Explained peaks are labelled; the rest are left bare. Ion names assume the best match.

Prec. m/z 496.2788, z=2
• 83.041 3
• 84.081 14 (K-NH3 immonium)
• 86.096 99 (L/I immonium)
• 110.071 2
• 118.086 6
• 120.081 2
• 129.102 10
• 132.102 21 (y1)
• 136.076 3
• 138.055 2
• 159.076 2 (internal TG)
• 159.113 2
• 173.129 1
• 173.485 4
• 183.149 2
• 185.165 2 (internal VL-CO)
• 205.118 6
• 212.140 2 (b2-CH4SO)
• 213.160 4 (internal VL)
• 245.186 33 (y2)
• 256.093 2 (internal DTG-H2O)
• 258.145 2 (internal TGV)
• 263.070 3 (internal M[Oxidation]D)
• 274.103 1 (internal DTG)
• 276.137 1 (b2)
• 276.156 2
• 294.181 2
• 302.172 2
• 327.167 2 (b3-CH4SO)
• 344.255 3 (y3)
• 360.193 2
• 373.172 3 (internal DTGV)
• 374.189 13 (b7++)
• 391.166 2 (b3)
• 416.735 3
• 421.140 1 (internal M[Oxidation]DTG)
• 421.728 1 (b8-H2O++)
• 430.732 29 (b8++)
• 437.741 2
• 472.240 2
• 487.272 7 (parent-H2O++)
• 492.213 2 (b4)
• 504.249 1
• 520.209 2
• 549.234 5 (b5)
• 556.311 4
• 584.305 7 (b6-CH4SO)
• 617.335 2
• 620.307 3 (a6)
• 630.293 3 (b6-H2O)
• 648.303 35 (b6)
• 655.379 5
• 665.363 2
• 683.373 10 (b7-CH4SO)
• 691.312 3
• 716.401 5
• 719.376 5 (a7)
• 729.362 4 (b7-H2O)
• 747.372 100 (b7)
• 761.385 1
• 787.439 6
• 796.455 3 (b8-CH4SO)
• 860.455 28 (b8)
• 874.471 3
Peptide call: KM[Oxidation]DTGVVLL
Confidence in the match: 99%
Mods: oxidation on M2; Chemical formula: C43H78N10O14S; Theoretical neutral mass: 990.5420 Da; Share of listed intensity explained: 83%; Cleavages seen: 7 of 8; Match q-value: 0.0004; Precursor neutral mass: 990.543 Da

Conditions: Organism of origin: Homo sapiens. Experimental condition: run type: fraction series; strain: SK-N-MC expressing HLA-A*02:01; material: cells; health: Ewing sarcoma; treatment: interferon gamma; dose: 100 IU/mL; time: 24 h; extract: HLA class I peptides (bb7.2 immunoprecipitation); fraction: 4. These peptides were analyzed without prior protease digestion. Precursors were fragmented using HCD; instrument: Orbitrap Fusion.